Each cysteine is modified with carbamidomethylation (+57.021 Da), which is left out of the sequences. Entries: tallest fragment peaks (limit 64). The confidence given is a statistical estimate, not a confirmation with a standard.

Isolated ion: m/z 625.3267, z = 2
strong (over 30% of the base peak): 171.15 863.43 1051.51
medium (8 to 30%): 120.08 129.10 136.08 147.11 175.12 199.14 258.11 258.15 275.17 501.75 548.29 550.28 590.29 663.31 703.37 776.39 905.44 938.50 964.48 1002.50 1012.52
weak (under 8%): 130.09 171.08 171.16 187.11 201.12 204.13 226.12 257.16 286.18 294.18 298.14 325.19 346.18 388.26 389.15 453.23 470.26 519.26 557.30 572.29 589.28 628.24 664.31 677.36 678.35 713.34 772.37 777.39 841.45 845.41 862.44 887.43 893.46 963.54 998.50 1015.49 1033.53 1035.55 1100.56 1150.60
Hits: {"VVSTSLDCLQK": "99%"}
Mods: only the fixed ones
Elemental formula: C52H92N14O19S
Monoisotopic mass: 1248.6384 Da
Share of listed intensity explained: 58%
Organism: Homo sapiens
Residues the ladder does not order: none
Peak labels:
| m/z | ion |
|---|---|
| 147.11 | y1 |
| 275.17 | y2 |
| 388.26 | y3 |
| 548.29 | y4 |
| 663.31 | y5 |
| 776.39 | y6 |
| 863.43 | y7 |
| 964.48 | y8 |
| 1051.51 | y9 |
| 1150.60 | y10 |
| 199.14 | b2 |
| 286.18 | b3 |
| 129.10 | y1-H2O |
| 130.09 | y1-NH3 |
| 257.16 | y2-H2O |
| 258.15 | y2-NH3 |
| 845.41 | y7-H2O |
| 171.15 | a2 |
| 187.11 | internal-VS |
| 201.12 | internal-SL |
| 389.15 | internal-LDC |

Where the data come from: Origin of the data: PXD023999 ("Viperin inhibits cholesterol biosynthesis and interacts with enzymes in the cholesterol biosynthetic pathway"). Sample origin: Homo sapiens. The sample: strain: HEK293T; material: cells; genotype: 3x-FLAG-viperin overexpression; treatment: anti-FLAG pull-down; extract: anti-FLAG immunoprecipitation. Digestion protease: trypsin. The spectra come from Orbitrap Fusion, and fragmentation was by HCD.